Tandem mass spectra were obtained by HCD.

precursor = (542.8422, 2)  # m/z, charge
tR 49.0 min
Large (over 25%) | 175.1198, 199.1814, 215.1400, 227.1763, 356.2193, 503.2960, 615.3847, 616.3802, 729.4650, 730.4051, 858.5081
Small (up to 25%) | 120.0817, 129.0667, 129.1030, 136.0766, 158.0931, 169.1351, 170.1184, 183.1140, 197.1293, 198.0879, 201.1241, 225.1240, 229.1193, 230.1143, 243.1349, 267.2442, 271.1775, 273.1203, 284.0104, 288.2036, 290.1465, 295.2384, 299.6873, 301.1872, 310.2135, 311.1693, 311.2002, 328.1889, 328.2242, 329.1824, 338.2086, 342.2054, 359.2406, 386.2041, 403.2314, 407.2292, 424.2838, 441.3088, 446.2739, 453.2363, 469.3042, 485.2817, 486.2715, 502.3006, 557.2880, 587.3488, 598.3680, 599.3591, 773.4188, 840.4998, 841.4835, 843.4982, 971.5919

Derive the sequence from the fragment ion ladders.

Precursor m/z = 542.8422, charge = 2+, neutral mass = 1083.670 Da.

y ladder, starting at 19.018 for water plus a proton, read from the C-terminus:
y1 175.1198: +156.1020 = R
y2 288.2036: +113.0838 = L/I
y3 359.2406: +71.0370 = A
y4 446.2739: +87.0333 = S
y5 503.2960: +57.0221 = G
y6 616.3802: +113.0842 = L/I
y7 729.4650: +113.0848 = L/I
y8 858.5081: +129.0431 = E
y9 971.5919: +113.0838 = L/I
How far from the last y ion to MH+? 113.09 = L/I

b ions in order from the N-terminus, measured from a proton (1.007):
b2 227.1763: +226.1690 = a mass that would fit L/I + L/I
b3 356.2193: +129.0430 = E
b4 469.3042: +113.0849 = L/I

The spectrum matches LIELLGSALR, whose calculated mass is 1083.665 Da. The steps do not tell L from I, so the letters chosen there are not shown by the ladders.

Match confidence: high
Peak annotations: 503.2960: y5, 199.1814: a2, 858.5081: y8, 616.3802: y6, 227.1763: b2, 729.4650: y7, 215.1400: int. IE-28, 356.2193: b3, 175.1198: y1, 243.1349: int. IE, 338.2086: b3-18, 469.3042: b4, 446.2739: y4, 840.4998: y8-18, 225.1240: int. IE-18, 485.2817: y5-18, 486.2715: y5-17, 441.3088: a4, 359.2406: y3, 271.1775: y2-17, 288.2036: y2, 158.0931: y1-17, 971.5919: y9, 598.3680: y6-18, 329.1824: int. LGSA, 841.4835: y8-17, 599.3591: y6-17, 328.2242: a3, 299.6873: y6-18(2+)